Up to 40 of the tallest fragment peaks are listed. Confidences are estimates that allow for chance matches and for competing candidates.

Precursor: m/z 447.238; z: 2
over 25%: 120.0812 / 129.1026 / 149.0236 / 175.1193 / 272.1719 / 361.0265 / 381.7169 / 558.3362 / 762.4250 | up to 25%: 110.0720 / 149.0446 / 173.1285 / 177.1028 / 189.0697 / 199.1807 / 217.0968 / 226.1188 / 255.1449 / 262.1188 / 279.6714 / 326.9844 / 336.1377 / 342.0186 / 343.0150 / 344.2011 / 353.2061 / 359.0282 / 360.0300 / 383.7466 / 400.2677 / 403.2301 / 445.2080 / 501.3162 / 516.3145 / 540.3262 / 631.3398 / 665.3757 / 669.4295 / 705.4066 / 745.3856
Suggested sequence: MGFGTKPR [99%]
Modifications: none; Elemental formula: C39H64N12O10S; Calculated monoisotopic mass: 892.4589 Da; Matched intensity: 54%; Species: Homo sapiens; Precursor neutral mass: 892.461 Da; Order not fixed by the main ion series: none
Interpreted peaks: 120.0812 is imm F; 175.1193 is y1; 189.0697 is b2; 255.1449 is y2-NH3; 262.1188 is int(GFG); 272.1719 is y2; 279.6714 is y5^2; 336.1377 is b3; 344.2011 is y6-H2O^2; 353.2061 is y6^2; 381.7169 is y7^2; 400.2677 is y3; 501.3162 is y4; 540.3262 is y5-H2O; 558.3362 is y5; 705.4066 is y6; 762.4250 is y7

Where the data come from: The sample derives from Homo sapiens. For these spectra the fragmentation method was HCD.